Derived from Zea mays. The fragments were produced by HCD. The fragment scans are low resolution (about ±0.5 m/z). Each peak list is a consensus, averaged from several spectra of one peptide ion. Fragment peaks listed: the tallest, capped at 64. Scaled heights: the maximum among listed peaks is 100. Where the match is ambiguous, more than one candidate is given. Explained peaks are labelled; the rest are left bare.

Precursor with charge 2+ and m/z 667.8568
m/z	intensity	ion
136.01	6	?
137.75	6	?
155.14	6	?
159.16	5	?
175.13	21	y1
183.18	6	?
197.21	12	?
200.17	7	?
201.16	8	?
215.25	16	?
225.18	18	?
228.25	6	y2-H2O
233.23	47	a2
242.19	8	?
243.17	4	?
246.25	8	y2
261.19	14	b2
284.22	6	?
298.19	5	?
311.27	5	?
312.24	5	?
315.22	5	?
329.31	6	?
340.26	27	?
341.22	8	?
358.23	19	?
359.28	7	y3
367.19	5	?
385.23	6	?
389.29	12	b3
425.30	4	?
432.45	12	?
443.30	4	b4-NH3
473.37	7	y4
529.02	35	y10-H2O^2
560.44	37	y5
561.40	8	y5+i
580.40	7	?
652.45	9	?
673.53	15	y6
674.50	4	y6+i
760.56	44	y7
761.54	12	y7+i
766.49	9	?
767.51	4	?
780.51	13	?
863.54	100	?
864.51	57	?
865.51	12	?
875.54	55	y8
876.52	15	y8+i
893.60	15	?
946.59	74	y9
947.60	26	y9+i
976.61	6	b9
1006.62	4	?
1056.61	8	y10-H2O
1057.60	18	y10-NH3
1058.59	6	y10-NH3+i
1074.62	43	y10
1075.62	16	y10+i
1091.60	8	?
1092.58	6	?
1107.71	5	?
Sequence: FLQADSLSNLAR [0.99]
Mods: none | Molecular formula: C58H95N17O19 | Matched intensity: 54% | Cleavages seen: 10 of 11 | Stretches of unproven order: F1-L2